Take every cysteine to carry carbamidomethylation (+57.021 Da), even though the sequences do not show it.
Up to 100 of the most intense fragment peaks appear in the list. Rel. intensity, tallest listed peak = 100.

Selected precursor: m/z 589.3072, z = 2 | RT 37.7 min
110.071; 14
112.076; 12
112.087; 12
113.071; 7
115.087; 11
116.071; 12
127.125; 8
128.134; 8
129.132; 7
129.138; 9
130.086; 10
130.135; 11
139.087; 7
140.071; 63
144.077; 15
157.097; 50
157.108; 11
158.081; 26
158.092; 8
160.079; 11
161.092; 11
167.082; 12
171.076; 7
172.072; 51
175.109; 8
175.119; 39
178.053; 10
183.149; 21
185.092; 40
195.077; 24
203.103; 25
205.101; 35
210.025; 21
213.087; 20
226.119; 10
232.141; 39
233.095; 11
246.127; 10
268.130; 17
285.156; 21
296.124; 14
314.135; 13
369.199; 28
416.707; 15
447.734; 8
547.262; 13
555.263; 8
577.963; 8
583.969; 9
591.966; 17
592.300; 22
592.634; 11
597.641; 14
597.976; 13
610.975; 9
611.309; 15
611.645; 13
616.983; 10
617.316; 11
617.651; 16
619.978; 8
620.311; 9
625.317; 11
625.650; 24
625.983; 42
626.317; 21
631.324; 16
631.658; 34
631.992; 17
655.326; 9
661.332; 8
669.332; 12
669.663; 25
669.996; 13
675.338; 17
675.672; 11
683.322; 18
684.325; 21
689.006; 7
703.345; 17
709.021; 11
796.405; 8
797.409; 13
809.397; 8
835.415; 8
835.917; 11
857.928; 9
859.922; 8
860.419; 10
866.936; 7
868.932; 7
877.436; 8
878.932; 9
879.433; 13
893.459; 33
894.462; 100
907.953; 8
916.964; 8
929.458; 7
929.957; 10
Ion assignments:
110.07,imm H
112.09,imm R-NH3
144.08,a2
157.11,y1-H2O
158.09,y1-NH3
172.07,b2
175.12,y1
268.13,b3-NH3
285.16,b3
369.20,y3
555.26,y5
683.32,y6
796.41,y7
893.46,y8
Peptide matches:
1. NGLPIQADGHR: 99%
Modified residues: none
Formula: C49H80N18O16
Theoretical neutral mass: 1176.6000 Da
Intensity explained: 17%
Bond coverage: 7 of 10
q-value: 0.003
Taxon: Mus musculus
Precursor neutral mass: 1176.600 Da
Stretches of unproven order: N1-G2, A7-D8, G9-H10

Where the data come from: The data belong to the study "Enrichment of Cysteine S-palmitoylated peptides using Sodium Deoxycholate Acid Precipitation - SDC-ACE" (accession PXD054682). Organisms in this study: Acyrthosiphon pisum and Mus musculus. Carbonate membrane enrichment, NEM blocking of free cysteines, Lys-C/trypsin digestion, TMTpro labelling, SDC acid precipitation, DTT de-palmitoylation and iodoacetamide alkylation, high-pH RP fractionation into 20 fractions; nanoLC C18, Orbitrap Exploris 480, HCD. Sample conditions: material: tissue membrane protein fraction (pooled TMT mix of six tissues); tmt channels: kidney, heart, brain, liver, brown adipose tissue, white adipose tissue (2 replicates each), tissue mixture; extract: SDC-ACE enriched de-palmitoylated peptides; method: TMTpro labelling, high pH RP fractionation, Orbitrap Exploris 480, HCD; fraction: high pH fraction 02. Proteolytic enzyme: trypsin. Peptide fragmentation: HCD.